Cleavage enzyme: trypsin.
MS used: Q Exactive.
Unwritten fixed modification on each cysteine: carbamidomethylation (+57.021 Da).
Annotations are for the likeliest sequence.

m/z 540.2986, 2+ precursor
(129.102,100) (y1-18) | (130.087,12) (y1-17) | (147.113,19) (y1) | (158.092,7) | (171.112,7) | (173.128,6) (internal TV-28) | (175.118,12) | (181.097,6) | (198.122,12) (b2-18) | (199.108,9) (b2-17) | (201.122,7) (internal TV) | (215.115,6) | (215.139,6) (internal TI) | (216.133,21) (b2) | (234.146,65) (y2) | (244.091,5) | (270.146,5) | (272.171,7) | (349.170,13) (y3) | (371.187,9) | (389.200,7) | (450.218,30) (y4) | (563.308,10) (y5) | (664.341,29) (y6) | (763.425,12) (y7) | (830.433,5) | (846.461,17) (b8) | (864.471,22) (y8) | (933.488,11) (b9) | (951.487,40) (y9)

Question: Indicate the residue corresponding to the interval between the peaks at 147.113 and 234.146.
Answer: Gap: 87.033 | Match: serine (S) | Residue mass: 87.032

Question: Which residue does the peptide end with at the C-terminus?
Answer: Lysine, symbol K.

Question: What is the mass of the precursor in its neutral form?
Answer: Applying (m/z − 1.00728) × 2 yields 1078.583 Da.

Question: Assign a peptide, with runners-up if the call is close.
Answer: KSTVTITDSK
Est. probability: 99%
Competing matches: none found